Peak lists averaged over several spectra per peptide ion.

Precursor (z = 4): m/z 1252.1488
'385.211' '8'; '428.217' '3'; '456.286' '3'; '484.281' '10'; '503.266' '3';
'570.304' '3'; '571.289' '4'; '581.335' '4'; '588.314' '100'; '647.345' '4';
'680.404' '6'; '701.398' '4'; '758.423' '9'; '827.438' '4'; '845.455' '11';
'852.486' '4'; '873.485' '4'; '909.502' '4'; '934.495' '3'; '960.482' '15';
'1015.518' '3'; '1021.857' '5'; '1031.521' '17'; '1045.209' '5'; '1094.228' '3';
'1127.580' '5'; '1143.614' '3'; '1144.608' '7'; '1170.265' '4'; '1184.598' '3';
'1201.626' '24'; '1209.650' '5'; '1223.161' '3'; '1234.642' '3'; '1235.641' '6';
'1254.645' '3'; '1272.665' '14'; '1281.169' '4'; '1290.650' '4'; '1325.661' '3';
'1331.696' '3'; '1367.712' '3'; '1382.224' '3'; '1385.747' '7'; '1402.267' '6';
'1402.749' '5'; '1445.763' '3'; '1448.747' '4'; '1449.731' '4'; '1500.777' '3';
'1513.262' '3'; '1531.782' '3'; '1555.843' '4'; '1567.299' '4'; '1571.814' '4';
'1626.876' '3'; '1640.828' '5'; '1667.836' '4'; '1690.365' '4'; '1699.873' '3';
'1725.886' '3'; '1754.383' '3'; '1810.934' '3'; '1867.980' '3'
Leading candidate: N[Deamidated]GVLVYFQGQFIHYPAKPVSVVDTTGAGDAFVAGLLAGLADSGIPTNTR
P(correct): 0.99
Modifications: deamidation on N1 | Theoretical neutral mass: 5004.5662 Da | Intensity explained: 74% | Backbone bonds with an ion: 23 of 48 | Stretches of unproven order: N1-L4, F7-I12, H13-Y14, P15-V22, D23-A27, G28-D29, P45-R49
Marked peaks: 385.211: b4, 456.286: a5, 484.281: b5, 570.304: y5-H2O, 571.289: y5-NH3, 588.314: y5, 647.345: b6, 701.398: y6, 758.423: y7, 827.438: y8-H2O, 845.455: y8, 960.482: y9, 1031.521: y10, 1045.209: b30^3+, 1094.228: b31^3+, 1127.580: y11-NH3, 1144.608: y11, 1184.598: y12-NH3, 1201.626: y12, 1223.161: b22^2+, 1272.665: y13, 1281.169: y27^2+, 1367.712: b12, 1385.747: y14, 1445.763: b27^2+, 1531.782: b29^2+, 1555.843: y16, 1567.299: b30^2+, 1640.828: b31^2+, 1667.836: b14, 1690.365: b32^2+, 1725.886: b33^2+, 1754.383: b34^2+, 1810.934: b35^2+, 1867.980: y38-NH3^2+

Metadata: The specimen is from Escherichia coli. Fragmented by HCD.